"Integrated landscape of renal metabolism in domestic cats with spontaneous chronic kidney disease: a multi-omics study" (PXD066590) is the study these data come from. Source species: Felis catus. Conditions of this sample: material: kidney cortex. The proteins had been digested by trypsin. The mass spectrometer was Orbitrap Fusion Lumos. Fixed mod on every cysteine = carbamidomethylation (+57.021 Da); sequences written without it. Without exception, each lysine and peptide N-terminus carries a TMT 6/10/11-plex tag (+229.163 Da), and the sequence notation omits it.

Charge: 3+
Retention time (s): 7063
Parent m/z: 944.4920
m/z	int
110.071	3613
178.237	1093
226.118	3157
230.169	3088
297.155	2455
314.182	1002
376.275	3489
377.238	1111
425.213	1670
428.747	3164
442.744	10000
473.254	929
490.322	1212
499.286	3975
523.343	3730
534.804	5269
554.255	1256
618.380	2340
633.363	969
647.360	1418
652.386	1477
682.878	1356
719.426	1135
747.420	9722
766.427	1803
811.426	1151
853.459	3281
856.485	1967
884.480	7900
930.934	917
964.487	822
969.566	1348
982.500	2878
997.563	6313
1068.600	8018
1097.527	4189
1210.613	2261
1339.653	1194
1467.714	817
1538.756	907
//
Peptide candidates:
1. FLQEHLAPQAQEIDQ[Deamidated]SNEFK - 99%
Mods: deamidation on Q15
Theoretical neutral mass: 2830.4543 Da
Precursor error: -0.1 ppm
Explained intensity: 93%
Bonds covered: 18 of 19
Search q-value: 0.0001
Observed mass: 2830.454 Da
Peaks accounted for: 376.28 is y1 +K, 523.34 is y2 +F, 652.39 is y3 +E, 766.43 is y4 +N, 853.46 is y5 +S, 982.50 is y6 +Q[Deamidated], 1097.53 is y7 +D, 1210.61 is y8 +I, 1339.65 is y9 +E, 1467.71 is y10 +Q, 1538.76 is y11 +A, 377.24 is b1 +F, 490.32 is b2 +L, 618.38 is b3 +Q, 747.42 is b4 +E, 884.48 is b5 +H, 442.74 is b5 2+, 997.56 is b6 +L, 499.29 is b6 2+, 1068.60 is b7 +A, 534.80 is b7 2+, 647.36 is b9 2+ +PQ, 682.88 is b10 2+ +A, 811.43 is b12 2+ +QE, 964.49 is y6-H2O, 719.43 is a4, 856.49 is a5, 969.57 is a6, 226.12 is int. PQ, 297.16 is int. APQ, 425.21 is int. PQAQ, 554.26 is int. PQAQE, 110.07 is immonium H, 230.17 is cleaved tag